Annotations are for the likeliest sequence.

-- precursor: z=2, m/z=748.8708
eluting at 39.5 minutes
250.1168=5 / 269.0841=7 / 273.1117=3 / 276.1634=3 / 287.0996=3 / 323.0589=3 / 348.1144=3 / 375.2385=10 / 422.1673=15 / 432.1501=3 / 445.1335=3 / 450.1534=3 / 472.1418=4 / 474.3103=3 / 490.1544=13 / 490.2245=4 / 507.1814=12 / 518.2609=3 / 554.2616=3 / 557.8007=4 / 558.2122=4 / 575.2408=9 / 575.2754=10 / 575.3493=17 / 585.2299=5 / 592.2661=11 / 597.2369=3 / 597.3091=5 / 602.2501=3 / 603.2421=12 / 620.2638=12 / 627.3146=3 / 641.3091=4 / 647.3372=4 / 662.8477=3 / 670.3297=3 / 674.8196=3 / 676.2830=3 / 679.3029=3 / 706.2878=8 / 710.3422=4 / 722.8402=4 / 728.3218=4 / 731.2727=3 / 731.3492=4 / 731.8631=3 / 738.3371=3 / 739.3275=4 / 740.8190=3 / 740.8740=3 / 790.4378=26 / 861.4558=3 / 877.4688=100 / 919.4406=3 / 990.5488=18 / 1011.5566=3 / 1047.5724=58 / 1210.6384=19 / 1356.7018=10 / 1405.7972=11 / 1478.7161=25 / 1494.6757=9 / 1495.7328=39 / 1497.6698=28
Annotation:
y8+ 877.4688
y10+ 1047.5724
y7+ 790.4378
y11+ 1210.6384
y9+ 990.5488
y5+ 575.3493
a4+ 422.1673
b5-NH3+ 490.1544
b6-NH3+ 603.2421
b6+ 620.2638
b5+ 507.1814
a6+ 592.2661
y3+ 375.2385
b3-H2O+ 269.0841
y11-NH3++ 597.3091
b4+ 450.1534
b3+ 287.0996
b4-H2O+ 432.1501
b6-H2O+ 602.2501
y12++ 662.8477
y4+ 474.3103
y2+ 276.1634
Candidate: GDNYGISSQTVVTR, near certain
Monoisotopic mass: 1495.7267 Da; Neutral mass: 1495.727 Da; Order not fixed by the main ion series: G1-D2, S8-Q9, T13-R14

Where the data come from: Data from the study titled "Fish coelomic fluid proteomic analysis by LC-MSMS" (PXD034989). Protein digestion was performed with trypsin. The mass spectrometer was timsTOF Pro.